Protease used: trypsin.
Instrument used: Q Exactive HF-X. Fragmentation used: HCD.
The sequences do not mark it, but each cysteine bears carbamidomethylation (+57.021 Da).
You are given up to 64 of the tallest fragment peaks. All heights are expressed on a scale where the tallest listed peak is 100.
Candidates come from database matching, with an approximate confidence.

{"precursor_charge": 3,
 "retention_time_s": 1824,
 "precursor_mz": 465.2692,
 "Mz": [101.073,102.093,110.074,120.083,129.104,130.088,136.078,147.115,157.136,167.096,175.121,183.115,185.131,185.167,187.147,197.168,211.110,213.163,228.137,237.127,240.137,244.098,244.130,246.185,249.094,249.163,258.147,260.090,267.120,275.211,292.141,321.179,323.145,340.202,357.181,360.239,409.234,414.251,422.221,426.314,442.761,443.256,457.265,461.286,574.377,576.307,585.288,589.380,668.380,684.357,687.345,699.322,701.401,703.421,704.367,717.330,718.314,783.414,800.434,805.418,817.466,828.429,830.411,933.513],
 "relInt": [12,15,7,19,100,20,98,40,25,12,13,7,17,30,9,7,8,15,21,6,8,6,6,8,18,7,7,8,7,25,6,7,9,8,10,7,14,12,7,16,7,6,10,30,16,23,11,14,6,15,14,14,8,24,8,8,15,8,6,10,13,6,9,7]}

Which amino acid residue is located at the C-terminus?
Lysine, written K.

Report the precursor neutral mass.
M = (m/z − 1.00728) × 3 = 1392.786 Da.

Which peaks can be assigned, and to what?
147.115: y1
275.211: y2
576.307: y5
704.367: y6
805.418: y7
426.314: b4
589.380: b5
933.513: b8
129.104: y1-H2O
130.088: y1-NH3
687.345: y6-NH3
461.286: LALY internal
101.073: imm Q
136.078: imm Y

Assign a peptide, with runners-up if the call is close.
KLALYTQDADKK
Reliability: very strong, 99%

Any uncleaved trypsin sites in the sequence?
It contains 2, located after K1 and K11.

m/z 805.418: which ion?
The annotation at m/z 805.418 is y7, which stands for the last 7 residues (TQDADKK), charge 1+.

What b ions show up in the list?
b4, b5 and b8.

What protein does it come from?
Polymer-forming cytoskeletal protein (RAK27_12920, A0AAW9JY52, Carnobacterium maltaromaticum), residues 101 to 112.